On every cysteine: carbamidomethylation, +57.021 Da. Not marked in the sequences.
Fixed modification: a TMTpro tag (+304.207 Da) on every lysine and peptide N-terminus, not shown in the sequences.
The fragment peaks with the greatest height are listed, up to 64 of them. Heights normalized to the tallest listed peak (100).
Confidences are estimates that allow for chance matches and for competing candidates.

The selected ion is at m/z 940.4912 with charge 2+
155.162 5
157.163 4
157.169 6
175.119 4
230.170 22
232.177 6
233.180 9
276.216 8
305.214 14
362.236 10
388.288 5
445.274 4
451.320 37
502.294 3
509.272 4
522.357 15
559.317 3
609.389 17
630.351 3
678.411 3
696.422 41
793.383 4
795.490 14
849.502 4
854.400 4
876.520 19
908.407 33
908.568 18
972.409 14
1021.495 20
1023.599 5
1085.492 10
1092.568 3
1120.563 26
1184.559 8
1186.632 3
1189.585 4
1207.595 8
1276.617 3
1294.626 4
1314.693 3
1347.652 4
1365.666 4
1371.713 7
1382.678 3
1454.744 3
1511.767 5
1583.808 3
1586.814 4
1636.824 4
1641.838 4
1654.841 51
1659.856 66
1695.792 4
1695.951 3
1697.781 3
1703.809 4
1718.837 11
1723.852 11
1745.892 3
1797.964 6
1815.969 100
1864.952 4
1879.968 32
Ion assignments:
451.320 → y1
522.357 → y2
609.389 → y3
696.422 → y4
795.490 → y5
908.568 → y6
1023.599 → y7
1186.632 → y8
1314.693 → y10
1371.713 → y11
362.236 → b1
509.272 → b2
972.409 → b7
1085.492 → b8
1184.559 → b9
678.411 → y4-H2O
1454.744 → y12-CH4SO
445.274 → b2-CH4SO
502.294 → b3-CH4SO
559.317 → b4-CH4SO
630.351 → b5-CH4SO
793.383 → b6-CH4SO
908.407 → b7-CH4SO
1021.495 → b8-CH4SO
1120.563 → b9-CH4SO
1207.595 → b10-CH4SO
1294.626 → b11-CH4SO
1365.666 → b12-CH4SO
1879.968 → parent
305.214 → cleaved tag
Interpretation: GM[Oxidation]GGAM[Dioxidation]DLVSSAK
Reliability: 90%
Chemical formula: C65[13C]14H136N16[15N]4O27S2
Precursor mass error: +0.1 ppm
Intensity explained: 48%
Cleavages seen: 11 of 12
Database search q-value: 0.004
Precursor neutral mass: 1878.968 Da

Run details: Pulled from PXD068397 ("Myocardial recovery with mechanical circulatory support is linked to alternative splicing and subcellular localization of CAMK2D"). Species of origin: Homo sapiens. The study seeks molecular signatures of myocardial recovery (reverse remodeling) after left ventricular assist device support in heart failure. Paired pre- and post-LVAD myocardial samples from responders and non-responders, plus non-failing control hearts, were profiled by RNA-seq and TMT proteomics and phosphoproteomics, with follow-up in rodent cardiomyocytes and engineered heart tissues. The digesting enzyme was trypsin. Acquired on Q Exactive HF-X. These are deconvoluted peaks, so an ion of higher charge, the precursor included, can appear at its 1+ m/z.